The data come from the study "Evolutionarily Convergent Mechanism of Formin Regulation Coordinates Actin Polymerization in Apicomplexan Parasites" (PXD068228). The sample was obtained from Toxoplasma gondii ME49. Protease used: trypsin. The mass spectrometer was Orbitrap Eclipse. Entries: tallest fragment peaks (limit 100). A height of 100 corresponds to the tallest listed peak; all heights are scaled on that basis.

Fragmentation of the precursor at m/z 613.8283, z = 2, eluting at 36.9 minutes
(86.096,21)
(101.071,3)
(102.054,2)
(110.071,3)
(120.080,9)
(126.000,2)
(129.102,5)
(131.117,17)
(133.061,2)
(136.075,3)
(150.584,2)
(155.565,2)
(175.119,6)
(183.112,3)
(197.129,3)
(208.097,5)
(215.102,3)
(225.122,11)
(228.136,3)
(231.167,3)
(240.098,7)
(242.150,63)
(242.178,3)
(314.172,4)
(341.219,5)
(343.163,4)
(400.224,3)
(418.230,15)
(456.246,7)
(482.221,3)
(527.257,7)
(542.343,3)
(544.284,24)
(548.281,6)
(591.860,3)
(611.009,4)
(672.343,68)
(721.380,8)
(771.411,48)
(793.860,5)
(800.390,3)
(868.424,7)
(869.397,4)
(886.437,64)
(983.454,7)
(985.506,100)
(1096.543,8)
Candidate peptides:
* LQVDVGAPQGSR, 0.99
Modifications: none | Molecular formula: C51H87N17O18 | Precursor error: +0.4 ppm | Matched intensity: 78% | Backbone bonds with an ion: 6 of 11 | Order not fixed by the main ion series: L1-Q2, G6-A7, P8-S11
Peak annotations:
| m/z | ion |
|---|---|
| 86.096 | immonium L/I |
| 101.071 | immonium Q |
| 175.119 | y1 |
| 215.102 | internal-VD |
| 225.122 | b2-17 |
| 228.136 | internal-QV |
| 242.150 | b2 |
| 314.172 | internal-VDV |
| 341.219 | b3 |
| 343.163 | internal-QVD |
| 456.246 | b4 |
| 527.257 | y5-17 |
| 544.284 | y5 |
| 548.281 | y11-18^2 |
| 672.343 | y7 |
| 771.411 | y8 |
| 868.424 | y9-18 |
| 886.437 | y9 |
| 985.506 | y10 |
| 1096.543 | y11-17 |